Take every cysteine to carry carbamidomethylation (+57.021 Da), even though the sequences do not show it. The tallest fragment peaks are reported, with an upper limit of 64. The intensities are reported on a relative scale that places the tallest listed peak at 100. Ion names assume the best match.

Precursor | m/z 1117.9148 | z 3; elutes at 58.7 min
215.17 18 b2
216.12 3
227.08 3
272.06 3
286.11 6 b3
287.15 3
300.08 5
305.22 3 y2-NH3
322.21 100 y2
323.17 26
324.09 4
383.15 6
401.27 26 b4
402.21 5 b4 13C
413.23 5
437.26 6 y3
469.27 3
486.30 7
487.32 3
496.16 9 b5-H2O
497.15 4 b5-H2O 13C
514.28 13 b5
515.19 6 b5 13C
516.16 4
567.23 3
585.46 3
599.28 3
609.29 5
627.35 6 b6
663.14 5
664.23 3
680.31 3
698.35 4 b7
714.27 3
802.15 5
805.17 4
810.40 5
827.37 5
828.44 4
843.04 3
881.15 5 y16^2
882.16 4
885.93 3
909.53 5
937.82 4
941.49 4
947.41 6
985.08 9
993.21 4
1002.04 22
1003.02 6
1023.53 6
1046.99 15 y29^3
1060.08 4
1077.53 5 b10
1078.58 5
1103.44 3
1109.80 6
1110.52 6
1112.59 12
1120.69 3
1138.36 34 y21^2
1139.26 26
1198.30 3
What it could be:
1) TLADILAELHGTDQISAGQSGIEVIRPEDFR (prob. 0.99)
Modified residues: none
Formula: C145H235N41O50
Monoisotopic mass: 3350.7106 Da
Precursor error: +3.6 ppm
Bonds covered: 10 of 30
From protein: Uncharacterized protein YcbJ (ycbJ, P42242)
Location: 130-160
Species: Bacillus subtilis
Order not shown by the fragments: T1-L2, E8-H10, G11-I15, S16-E28, F30-R31

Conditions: Sample origin: Bacillus subtilis subsp. subtilis NCIB 3610 = ATCC 6051 = DSM 10. Conditions of this sample: strain: NCIB 3610; material: pellicle biofilm cells; time: 28 h. The protease used was trypsin. For these spectra the fragmentation method was HCD. Expect fragment mass errors of up to 0.5 m/z.